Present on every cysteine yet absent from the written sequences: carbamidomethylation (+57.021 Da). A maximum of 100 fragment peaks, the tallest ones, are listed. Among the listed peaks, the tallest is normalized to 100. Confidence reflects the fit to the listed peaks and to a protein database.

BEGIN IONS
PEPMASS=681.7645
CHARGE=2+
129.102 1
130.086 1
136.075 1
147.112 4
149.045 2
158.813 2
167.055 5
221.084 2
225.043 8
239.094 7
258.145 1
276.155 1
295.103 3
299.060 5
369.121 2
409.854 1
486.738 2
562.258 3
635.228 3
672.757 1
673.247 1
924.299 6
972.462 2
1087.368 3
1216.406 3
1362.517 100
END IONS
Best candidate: RCDMCSNYEK
Estimated confidence: high
Modifications: only the fixed ones
Formula: C52H83N17O20S3
Error: -1.3 ppm
Explained intensity: 74%
Cleavages seen: 3 of 9
Protein: Rab GTPase-binding effector protein 1 (RABEP1, Q15276)
Position in protein: 532-541
Observed mass: 1361.514 Da
Ion assignments: 129.10 -> y1-H2O | 130.09 -> y1-NH3 | 136.08 -> immonium Y | 147.11 -> y1 | 258.15 -> y2-H2O | 276.16 -> y2 | 672.76 -> prec-H2O^2 | 673.25 -> prec-NH3^2 | 924.30 -> b7 | 1087.37 -> b8 | 1216.41 -> b9 | 1362.52 -> prec

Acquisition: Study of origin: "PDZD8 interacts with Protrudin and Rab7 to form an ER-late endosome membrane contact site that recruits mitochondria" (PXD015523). The analysed material came from Homo sapiens. Sample conditions: strain: HCT116; material: cells; treatment: DSP crosslinking; extract: immunoprecipitation, on-bead tryptic digest. Protease for the digest: trypsin. Instrument of acquisition: Q Exactive Plus. Processing: isotope clusters collapsed and converted to charge 1; other peaks left as measured.